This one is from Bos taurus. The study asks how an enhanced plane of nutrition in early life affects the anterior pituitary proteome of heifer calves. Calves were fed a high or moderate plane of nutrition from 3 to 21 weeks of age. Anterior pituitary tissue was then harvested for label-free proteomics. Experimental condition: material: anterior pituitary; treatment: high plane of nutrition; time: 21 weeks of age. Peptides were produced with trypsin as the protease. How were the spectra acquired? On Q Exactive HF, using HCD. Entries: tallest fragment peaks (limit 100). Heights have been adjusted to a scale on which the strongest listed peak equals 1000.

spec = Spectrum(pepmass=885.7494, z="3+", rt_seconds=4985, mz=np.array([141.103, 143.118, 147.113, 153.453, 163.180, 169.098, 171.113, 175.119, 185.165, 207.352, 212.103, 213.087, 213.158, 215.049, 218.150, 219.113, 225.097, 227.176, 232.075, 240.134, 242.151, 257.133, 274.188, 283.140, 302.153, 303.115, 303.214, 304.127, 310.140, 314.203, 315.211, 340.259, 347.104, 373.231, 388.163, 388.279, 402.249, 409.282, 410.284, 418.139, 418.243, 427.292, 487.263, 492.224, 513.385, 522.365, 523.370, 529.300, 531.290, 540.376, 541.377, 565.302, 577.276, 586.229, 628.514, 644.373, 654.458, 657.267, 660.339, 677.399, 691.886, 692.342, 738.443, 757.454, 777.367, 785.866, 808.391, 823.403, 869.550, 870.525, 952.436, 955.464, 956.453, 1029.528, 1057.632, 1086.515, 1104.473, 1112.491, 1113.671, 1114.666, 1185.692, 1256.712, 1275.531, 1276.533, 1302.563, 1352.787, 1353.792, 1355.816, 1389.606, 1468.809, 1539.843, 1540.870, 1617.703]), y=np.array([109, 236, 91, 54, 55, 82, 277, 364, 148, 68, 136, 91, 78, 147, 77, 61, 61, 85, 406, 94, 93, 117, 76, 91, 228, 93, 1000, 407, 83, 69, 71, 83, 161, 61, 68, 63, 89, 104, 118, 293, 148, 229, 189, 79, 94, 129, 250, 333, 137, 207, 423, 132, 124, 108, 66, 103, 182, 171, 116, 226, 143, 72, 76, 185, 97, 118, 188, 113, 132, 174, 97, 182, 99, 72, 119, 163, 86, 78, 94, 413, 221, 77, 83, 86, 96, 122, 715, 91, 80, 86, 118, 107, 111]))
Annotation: 143.118 is a2, 171.113 is b2, 175.119 is y1, 302.153 is b3, 303.214 is y2, 388.163 is internal SHY, 418.243 is y3, 565.302 is y4, 577.276 is b10^2, 808.391 is y6, 955.464 is y7, 1086.515 is y8, 1302.563 is y10, 1389.606 is y11, 1617.703 is y13
Candidate peptides:
- AVMVSHYIHDLSSEMFNEFDKR (confidence 99%)
Calculated monoisotopic mass: 2654.2257 Da
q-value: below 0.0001
Precursor neutral mass: 2654.226 Da
Order taken from the database: A1-V2, V4-H9, S13-E14, N17-E18
Another precursor seems to contribute: AC(cam)ADPAAGSVILLENLR, charge 2, m/z 885.46; its peaks: 232.075 is b2, 303.115 is b3, 418.139 is b4, 531.290 is y4, 586.229 is b6, 644.373 is y5, 657.267 is b7, 757.454 is y6, 1352.787 is y13